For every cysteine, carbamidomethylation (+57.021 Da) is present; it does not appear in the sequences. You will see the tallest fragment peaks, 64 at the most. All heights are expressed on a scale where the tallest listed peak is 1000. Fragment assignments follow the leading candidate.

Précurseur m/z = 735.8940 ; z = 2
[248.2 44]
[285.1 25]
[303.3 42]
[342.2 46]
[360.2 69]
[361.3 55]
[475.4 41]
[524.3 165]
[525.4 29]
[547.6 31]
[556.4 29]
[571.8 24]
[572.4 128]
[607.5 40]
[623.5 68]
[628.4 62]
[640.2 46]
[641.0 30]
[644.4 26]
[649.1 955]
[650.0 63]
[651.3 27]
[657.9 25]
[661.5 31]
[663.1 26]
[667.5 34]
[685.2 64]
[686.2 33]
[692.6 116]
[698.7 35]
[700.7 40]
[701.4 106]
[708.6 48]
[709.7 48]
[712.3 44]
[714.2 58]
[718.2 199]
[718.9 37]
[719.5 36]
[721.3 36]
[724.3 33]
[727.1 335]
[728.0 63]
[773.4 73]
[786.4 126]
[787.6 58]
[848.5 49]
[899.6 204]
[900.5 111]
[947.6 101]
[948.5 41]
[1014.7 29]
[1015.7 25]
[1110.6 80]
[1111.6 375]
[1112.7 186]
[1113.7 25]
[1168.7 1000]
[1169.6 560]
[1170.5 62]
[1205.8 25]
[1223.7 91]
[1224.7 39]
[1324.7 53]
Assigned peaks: 1168.7 y_10; 649.1 y_11++; 1169.6 y_10 M+1; 1111.6 y_9; 727.1 precursor-H2O++; 899.6 y_7; 1112.7 y_9 M+1; 524.3 y_4; 572.4 b_6; 786.4 y_6; 692.6 y_12++; 900.5 y_7 M+1; 947.6 b_9; 1223.7 b_11; 1110.6 b_10; 360.2 b_4; 623.5 y_5; 685.2 b_7; 787.6 y_6 M+1; 361.3 y_3; 1324.7 b_12; 848.5 b_8; 342.2 b_4-H2O; 248.2 y_2; 303.3 b_3; 948.5 b_9 M+1; 1224.7 b_11 M+1; 667.5 b_7-H2O; 686.2 b_7 M+1; 525.4 y_4 M+1; 1014.7 y_8; 1205.8 b_11-H2O; 285.1 b_3-H2O
Top hit: SSKGPDLYVYLTK (near certain)
Formula: C68H107N15O21; Monoisotopic mass: 1469.7766 Da; Precursor mass error: -2.1 ppm; Intensity explained: 78%; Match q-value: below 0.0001; Source protein: Uncharacterized protein (NWMN_0677, A0A0H3K7H0); Observed mass: 1469.773 Da; Order not fixed by the main ion series: none

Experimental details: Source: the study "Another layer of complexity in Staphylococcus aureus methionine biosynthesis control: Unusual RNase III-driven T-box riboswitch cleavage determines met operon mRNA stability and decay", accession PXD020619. Species: Staphylococcus aureus subsp. aureus str. Newman. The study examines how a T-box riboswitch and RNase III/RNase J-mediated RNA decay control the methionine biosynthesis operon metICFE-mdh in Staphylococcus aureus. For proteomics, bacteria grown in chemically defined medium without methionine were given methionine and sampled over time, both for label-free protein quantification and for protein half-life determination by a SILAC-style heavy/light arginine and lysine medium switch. Recorded for this sample: strain: Newman; material: cells; medium: chemically defined medium without methionine; treatment: methionine addition after methionine deprivation; dose: 10 mM methionine; time: 240 min after methionine addition; method: Orbitrap Elite, label-free. Digestion enzyme: trypsin. The fragmentation method was CID. Fragment masses are of low resolution, good to about 0.5 m/z.